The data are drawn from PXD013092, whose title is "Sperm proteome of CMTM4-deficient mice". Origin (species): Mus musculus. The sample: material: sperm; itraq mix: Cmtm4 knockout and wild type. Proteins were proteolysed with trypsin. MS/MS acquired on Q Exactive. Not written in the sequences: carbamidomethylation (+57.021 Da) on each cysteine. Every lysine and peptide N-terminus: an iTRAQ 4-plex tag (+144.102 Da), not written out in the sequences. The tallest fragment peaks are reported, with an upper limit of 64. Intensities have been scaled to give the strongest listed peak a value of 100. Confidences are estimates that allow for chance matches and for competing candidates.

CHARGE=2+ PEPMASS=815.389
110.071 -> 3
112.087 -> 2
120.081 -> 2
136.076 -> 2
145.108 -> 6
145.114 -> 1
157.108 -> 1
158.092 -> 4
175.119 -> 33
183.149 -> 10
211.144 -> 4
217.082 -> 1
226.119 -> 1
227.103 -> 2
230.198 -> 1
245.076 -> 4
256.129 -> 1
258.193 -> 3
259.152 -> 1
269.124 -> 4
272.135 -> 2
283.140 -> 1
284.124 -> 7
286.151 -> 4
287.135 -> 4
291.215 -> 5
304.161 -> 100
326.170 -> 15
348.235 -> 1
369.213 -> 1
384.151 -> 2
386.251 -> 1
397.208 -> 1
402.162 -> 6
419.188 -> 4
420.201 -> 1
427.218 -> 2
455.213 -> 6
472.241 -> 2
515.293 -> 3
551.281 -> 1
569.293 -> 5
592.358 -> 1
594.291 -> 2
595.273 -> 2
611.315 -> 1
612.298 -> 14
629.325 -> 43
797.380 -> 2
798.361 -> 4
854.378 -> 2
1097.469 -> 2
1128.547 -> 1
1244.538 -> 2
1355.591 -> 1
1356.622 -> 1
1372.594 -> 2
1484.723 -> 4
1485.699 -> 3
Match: IQFNESFAEMNR
Assignment confidence: confident
Mods: only the fixed ones
Calculated monoisotopic mass: 1628.7739 Da
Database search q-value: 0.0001
Protein: Cytochrome c oxidase subunit 4 isoform 1, mitochondrial (Cox4i1, P19783)
Organism: Mus musculus
Neutral mass: 1628.763 Da
Order not shown by the fragments: N4-E5, S6-E9, M10-N11
Peak annotations:
* 175.12 = y1+
* 420.20 = y3+
* 854.38 = y7+
* 1097.47 = y9+
* 1244.54 = y10+
* 1372.59 = y11+
* 258.19 = b1+
* 386.25 = b2+
* 157.11 = y1-H2O+
* 158.09 = y1-NH3+
* 272.14 = y2-NH3+
* 230.20 = a1+
* 112.09 = imm(R-NH3)
* 120.08 = imm(F)
* 145.11 = tag ion